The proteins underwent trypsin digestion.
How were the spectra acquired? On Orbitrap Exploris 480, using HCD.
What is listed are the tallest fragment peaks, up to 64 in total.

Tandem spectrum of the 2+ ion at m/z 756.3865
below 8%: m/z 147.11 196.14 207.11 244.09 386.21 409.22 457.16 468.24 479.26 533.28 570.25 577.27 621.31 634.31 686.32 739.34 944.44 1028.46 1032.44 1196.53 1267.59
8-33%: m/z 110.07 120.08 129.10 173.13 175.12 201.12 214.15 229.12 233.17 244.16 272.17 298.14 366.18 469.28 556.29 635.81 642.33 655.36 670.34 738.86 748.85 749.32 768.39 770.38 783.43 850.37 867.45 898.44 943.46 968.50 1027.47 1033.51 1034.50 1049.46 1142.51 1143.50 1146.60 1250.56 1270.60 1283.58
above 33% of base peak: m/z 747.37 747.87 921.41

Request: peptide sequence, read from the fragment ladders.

The precursor m/z of 756.3865 at charge 2+ translates to a neutral mass of 1510.758 Da.

y ions, from the C-terminus, starting at water plus a proton (19.018):
y1 175.12: +156.10 = R
y3 409.22: +234.10 = a gap consistent with A + Y, or F + S, or H + P
y4 556.29: +147.07 = F
y5 655.36: +99.07 = V
y6 770.38: +115.02 = D
y7 898.44: +128.06 = Q
y8 1027.47: +129.03 = E
y9 1142.51: +115.04 = D
y10 1270.60: +128.09 = K
From the last y ion to the whole peptide (MH+): 241.17 = a gap consistent with K + L/I

Partial sequence: [241.17 Da]KDEQDVF[234.10 Da]R.

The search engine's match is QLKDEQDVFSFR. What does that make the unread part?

QL weighs 241.143, for the gap of 241.17.
SF weighs 234.100, for the gap of 234.10.
Its calculated mass is 1510.742 Da, and the precursor gives 1510.758.

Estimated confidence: 90%
Assignments: immonium F 120.08 | y1+ 175.12 | a2+ 214.15 | y3+ 409.22 | b4-NH3+ 468.24 | y4+ 556.29 | y10++ 635.81 | y5+ 655.36 | prec-H2O++ 747.37 | prec-NH3++ 747.87 | y6+ 770.38 | y7+ 898.44 | y8+ 1027.47 | y9+ 1142.51 | y10+ 1270.60